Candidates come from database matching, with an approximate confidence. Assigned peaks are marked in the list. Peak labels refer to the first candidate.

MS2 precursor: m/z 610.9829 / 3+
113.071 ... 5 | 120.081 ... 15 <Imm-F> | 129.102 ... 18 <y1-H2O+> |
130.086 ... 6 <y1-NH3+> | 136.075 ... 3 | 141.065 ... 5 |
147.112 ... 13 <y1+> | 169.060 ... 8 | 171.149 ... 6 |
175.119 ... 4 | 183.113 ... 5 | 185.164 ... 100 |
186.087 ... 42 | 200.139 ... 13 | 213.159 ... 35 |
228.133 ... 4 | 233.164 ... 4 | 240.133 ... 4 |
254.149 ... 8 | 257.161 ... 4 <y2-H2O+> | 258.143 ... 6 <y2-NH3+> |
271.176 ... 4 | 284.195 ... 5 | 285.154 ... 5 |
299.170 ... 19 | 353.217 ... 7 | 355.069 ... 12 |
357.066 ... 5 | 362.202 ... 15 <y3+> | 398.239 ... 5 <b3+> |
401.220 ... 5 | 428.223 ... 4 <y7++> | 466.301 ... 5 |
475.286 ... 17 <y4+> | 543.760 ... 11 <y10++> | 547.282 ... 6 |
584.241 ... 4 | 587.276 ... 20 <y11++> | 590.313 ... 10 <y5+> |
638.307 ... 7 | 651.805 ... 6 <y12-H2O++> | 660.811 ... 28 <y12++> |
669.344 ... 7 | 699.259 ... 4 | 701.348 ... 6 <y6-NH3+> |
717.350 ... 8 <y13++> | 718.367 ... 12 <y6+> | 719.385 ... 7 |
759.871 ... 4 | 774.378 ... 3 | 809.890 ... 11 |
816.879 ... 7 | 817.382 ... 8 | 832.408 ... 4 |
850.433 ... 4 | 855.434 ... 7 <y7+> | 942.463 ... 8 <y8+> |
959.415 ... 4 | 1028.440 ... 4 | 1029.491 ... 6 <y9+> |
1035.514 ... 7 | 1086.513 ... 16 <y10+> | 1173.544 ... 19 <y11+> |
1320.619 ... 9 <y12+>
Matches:
1. (ac)-NIKIFSGSSHQDLSQK (80%)
2. NIK(ac)IFSGSSHQDLSQK (20%)
Measured neutral mass: 1829.927 Da

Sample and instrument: Organism: Homo sapiens. The fragments were produced by HCD.